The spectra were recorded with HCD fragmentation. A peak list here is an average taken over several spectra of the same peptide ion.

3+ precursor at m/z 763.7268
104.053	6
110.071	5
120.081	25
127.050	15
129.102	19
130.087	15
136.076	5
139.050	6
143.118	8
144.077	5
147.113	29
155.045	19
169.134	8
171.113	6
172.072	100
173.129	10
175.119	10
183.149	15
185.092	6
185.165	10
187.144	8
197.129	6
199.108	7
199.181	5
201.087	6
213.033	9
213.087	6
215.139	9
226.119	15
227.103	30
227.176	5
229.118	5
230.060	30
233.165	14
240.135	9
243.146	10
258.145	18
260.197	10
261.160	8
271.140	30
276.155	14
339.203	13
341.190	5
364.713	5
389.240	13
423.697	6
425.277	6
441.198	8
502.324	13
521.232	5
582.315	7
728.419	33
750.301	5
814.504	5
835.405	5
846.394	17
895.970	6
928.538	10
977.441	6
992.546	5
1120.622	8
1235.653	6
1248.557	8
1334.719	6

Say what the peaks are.
172.072,b2
728.419,y6
271.140,b3
227.103,internal-PE
147.113,y1
155.045,b2-NH3
129.102,y1-H2O
258.145,y2-H2O
846.394,b8
130.087,y1-NH3
276.155,y2
502.324,y4
389.240,y3
928.538,y8
243.146,a3
1248.557,b12
143.118,internal-GI-CO
199.108,internal-PE-CO
582.315,internal-PELLE
104.053,M immonium
213.087,internal-DP
895.970,y16²⁺
171.113,internal-GI
977.441,b9
185.092,internal-DP-CO
199.181,internal-LL-CO
229.118,internal-ID
364.713,y6²⁺
144.077,a2
227.176,internal-LL

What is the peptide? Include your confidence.
1. GNVIDPLDMVDGISLPELLEK with a sodium ion in place of a proton (+21.982 Da) (unlocalised) - 0.99

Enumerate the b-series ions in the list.
b2, b3, b8, b9 and b12.

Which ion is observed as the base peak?
m/z: 172.072 | Ion: b2 | Description: the first 2 residues (GN), charge 1+

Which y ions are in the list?
y1, y2, y3, y4, y6, y8 and y16.

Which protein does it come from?
Valine--tRNA ligase (valS, P07118), residues 560 to 580.